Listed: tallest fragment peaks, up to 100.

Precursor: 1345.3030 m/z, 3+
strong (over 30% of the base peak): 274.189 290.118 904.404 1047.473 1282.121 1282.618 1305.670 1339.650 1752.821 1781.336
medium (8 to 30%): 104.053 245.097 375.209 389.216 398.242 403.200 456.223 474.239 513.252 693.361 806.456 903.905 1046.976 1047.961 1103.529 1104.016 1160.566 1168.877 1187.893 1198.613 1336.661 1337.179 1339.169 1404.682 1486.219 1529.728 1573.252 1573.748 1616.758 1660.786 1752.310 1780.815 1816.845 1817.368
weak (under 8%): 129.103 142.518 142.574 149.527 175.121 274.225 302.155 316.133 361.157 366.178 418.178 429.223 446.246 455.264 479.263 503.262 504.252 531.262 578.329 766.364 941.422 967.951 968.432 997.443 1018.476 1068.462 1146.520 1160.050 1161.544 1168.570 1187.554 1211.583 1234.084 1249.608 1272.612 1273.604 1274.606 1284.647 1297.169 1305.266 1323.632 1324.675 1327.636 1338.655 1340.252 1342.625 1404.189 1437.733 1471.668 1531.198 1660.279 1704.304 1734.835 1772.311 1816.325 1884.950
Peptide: TGMLAGPSSSSSYMLPFILGTQ(deam)PSATSGEAMERGEDDVR
Assignment confidence: likely, 75%
Neutral mass: 4032.887 Da
Assignments: 104.05: Imm-M, 175.12: y1, 274.19: y2, 290.12: b3, 302.16: int. GML, 375.21: a4, 389.22: y3, 403.20: b4, 446.25: a5, 456.22: b5-H2O, 474.24: b5, 504.25: y4, 513.25: b6-H2O, 531.26: b6, 903.91: y17 2+, 904.40: y17 2+ isotope, 968.43: y18 2+, 1047.47: y20 2+, 1104.02: y21 2+, 1160.57: y22 2+, 1234.08: y23 2+, 1273.60: y24-H2O 2+, 1282.62: y24 2+, 1339.17: y25 2+, 1339.65: precursor-NH3 3+, 1404.68: y26 2+, 1486.22: y27 2+, 1529.73: y28 2+, 1573.25: y29 2+, 1573.75: y29 2+ isotope, 1616.76: y30 2+, 1660.28: y31 2+, 1660.79: y31 2+ isotope, 1752.31: y33 2+, 1752.82: y33 2+ isotope, 1772.31: y34-NH3 2+, 1780.82: y34 2+, 1816.33: y35 2+

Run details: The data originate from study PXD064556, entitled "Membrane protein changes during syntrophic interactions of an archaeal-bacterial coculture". Organisms in this study: Nitratidesulfovibrio vulgaris str. Hildenborough and Methanococcus maripaludis S2. Experimental condition: material: whole cells; medium: CCMA medium, anaerobic, 37 °C; time: stationary phase. Cleavage enzyme: trypsin. Instrument and fragmentation method: Orbitrap Exploris 480, HCD.